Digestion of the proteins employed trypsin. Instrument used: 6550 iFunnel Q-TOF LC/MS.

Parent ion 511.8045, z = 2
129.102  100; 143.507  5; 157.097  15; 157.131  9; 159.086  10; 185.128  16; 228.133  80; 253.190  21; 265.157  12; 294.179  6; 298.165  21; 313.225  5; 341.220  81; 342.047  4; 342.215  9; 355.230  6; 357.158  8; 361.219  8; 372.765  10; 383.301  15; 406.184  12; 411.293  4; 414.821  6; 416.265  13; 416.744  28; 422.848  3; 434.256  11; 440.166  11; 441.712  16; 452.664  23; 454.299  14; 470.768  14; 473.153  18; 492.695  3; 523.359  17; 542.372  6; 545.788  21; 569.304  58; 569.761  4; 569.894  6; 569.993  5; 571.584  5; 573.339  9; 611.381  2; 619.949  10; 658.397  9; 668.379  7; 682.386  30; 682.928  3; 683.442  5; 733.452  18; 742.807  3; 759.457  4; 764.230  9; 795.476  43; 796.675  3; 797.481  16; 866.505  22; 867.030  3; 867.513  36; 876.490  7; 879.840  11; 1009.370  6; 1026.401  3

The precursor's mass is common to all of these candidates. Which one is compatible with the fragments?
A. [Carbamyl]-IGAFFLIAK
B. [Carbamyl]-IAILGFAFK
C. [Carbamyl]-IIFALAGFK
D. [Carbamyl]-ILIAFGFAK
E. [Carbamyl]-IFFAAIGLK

Option: B; peptide: [Carbamyl]-IAILGFAFK.

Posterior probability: 0.90
Peak labels:
294.179  y2
569.304  y5
682.386  y6
795.476  y7
866.505  y8
157.097  b1
228.133  b2
341.220  b3
454.299  b4
658.397  b6
876.490  b8
129.102  a1
313.225  a3
157.131  int AI-CO
185.128  int AI
355.230  int AILG